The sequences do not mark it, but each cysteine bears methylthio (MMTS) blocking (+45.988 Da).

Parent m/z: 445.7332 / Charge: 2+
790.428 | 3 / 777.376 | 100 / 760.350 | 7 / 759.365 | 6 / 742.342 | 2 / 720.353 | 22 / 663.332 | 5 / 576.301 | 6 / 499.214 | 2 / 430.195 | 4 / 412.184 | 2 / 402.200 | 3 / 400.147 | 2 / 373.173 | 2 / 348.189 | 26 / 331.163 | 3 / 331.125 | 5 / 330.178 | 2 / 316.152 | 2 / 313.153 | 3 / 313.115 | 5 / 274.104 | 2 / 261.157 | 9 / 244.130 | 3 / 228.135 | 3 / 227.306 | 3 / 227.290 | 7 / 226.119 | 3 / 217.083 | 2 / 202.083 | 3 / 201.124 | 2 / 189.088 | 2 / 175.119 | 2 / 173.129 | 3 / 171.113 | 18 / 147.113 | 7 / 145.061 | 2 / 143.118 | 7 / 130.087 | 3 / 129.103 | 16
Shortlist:
* IGGSEVSNK (very strong)
Mods: none
Molecular formula: C36H63N11O15
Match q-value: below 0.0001
Observed mass: 889.452 Da
Order taken from the database: E5-V6
Assigned peaks: [(129.103, "y1-H2O+"), (130.087, "y1-NH3+"), (143.118, "a2+"), (145.061, "internal GS"), (147.113, "y1+"), (171.113, "b2+"), (189.088, "internal SE-CO"), (202.083, "internal SN"), (217.083, "internal SE"), (228.135, "b3+"), (244.130, "y2-NH3+"), (261.157, "y2+"), (274.104, "internal GSE"), (316.152, "internal SEV"), (330.178, "y3-H2O+"), (331.125, "internal GGSE"), (331.163, "y3-NH3+"), (348.189, "y3+"), (373.173, "internal GSEV"), (430.195, "internal EVSN"), (576.301, "y5+"), (663.332, "y6+"), (720.353, "y7+"), (759.365, "y8-H2O+"), (760.350, "y8-NH3+"), (777.376, "y8+")]

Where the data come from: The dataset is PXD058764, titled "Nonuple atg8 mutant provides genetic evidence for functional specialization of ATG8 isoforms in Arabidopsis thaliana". Species sampled: Arabidopsis thaliana. The sample: strain: Col-0; material: seedlings, 7-day-old; extract: streptavidin pull-down of biotinylated proteins, on-bead trypsin digest. Proteolysis: trypsin. Instrument and fragmentation method: Orbitrap Exploris 480, HCD.